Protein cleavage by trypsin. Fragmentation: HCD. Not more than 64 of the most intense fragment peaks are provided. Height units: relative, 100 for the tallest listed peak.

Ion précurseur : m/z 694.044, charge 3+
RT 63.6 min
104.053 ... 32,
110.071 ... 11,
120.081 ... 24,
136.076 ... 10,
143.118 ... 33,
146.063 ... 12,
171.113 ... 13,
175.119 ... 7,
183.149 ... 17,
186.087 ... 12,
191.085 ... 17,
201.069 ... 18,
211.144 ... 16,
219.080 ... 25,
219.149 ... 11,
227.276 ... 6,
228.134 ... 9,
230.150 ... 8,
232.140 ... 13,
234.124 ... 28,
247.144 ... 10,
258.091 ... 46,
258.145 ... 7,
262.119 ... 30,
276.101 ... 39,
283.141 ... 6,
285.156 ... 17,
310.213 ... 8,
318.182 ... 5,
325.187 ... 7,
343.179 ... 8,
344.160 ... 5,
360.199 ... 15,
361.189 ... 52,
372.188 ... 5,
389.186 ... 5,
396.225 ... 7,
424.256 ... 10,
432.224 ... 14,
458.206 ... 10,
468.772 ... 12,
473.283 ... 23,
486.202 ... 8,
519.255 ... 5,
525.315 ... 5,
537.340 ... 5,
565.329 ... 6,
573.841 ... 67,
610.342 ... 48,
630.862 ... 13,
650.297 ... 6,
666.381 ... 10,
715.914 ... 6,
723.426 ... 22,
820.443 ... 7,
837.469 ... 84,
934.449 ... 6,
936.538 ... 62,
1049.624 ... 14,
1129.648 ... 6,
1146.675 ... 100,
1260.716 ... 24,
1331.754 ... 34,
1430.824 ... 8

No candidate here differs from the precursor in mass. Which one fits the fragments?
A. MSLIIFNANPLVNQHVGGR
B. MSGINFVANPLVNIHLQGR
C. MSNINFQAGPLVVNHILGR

B - MSGINFVANPLVNIHLQGR. b and y ions matched: 3 for A, 24 for B and 3 for C.

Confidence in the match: 0.99
What each peak is: y10 = 1146.675, y7 = 837.469, y10 2+ = 573.841, y8 = 936.538, a4 = 361.189, y5 = 610.342, b3-H2O = 258.091, b3 = 276.101, y12 = 1331.754, GI-CO internal = 143.118, Imm-M = 104.053, NF internal = 262.119, NF-CO internal = 234.124, b2 = 219.080, Imm-F = 120.081, y11 = 1260.716, y4 = 473.283, y6 = 723.426, b2-H2O = 201.069, GIN internal = 285.156, PL-CO internal = 183.149, a2 = 191.085, PL internal = 211.144, y3 = 360.199, y9 = 1049.624, GINF internal = 432.224, y11 2+ = 630.862, y2 = 232.140, GI internal = 171.113, y8 2+ = 468.772, AN internal = 186.087, Imm-H = 110.071, FV-CO internal = 219.149, NPLV internal = 424.256, y12 2+ = 666.381, FV internal = 247.144, IN internal = 228.134, b5-NH3 = 486.202, PLV internal = 310.213, y13 = 1430.824, y1 = 175.119, NPL internal = 325.187, ANPL internal = 396.225, SGI internal = 258.145, y7-NH3 = 820.443, ANP internal = 283.141, y10-NH3 = 1129.648, b9 = 934.449, y13 2+ = 715.914, y10-NH3 2+ = 565.329, b6 = 650.297, SGIN internal = 372.188, b4 = 389.186, FVA internal = 318.182, y9 2+ = 525.315, PLVNI internal = 537.340